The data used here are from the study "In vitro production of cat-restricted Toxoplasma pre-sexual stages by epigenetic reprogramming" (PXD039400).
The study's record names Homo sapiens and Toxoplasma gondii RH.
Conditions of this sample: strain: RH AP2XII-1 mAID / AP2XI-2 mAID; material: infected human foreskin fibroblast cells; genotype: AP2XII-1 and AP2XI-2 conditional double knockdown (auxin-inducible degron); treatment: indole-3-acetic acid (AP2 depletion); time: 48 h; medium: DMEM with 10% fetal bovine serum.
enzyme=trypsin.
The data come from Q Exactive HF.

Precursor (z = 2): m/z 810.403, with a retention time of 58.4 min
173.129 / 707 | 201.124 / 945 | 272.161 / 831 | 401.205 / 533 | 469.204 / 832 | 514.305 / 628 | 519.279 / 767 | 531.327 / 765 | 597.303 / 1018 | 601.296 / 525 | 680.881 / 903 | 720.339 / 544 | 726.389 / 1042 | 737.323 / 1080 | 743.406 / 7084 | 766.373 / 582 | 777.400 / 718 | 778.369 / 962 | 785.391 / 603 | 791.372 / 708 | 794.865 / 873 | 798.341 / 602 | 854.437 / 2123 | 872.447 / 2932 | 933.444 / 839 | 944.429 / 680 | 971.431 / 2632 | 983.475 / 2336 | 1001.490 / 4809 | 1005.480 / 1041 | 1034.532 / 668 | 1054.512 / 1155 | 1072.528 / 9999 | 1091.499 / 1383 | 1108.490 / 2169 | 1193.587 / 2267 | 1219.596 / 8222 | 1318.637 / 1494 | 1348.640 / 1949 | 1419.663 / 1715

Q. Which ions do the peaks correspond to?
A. 531.327 is y(4) | 743.406 is y(6) | 872.447 is y(7) | 1001.490 is y(8) | 1072.528 is y(9) | 1219.596 is y(10) | 1348.640 is y(11) | 201.124 is b(2) | 272.161 is b(3) | 401.205 is b(4) | 854.437 is y(7)-H2O | 983.475 is y(8)-H2O | 1054.512 is y(9)-H2O | 601.296 is b(6)-H2O | 173.129 is a(2) | 469.204 is int. PDQQ | 597.303 is int. PDQQK

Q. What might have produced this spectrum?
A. {"SLAEFAEEPDQQKK": 0.99}

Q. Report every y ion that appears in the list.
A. y4, y6, y7, y8, y9, y10 and y11.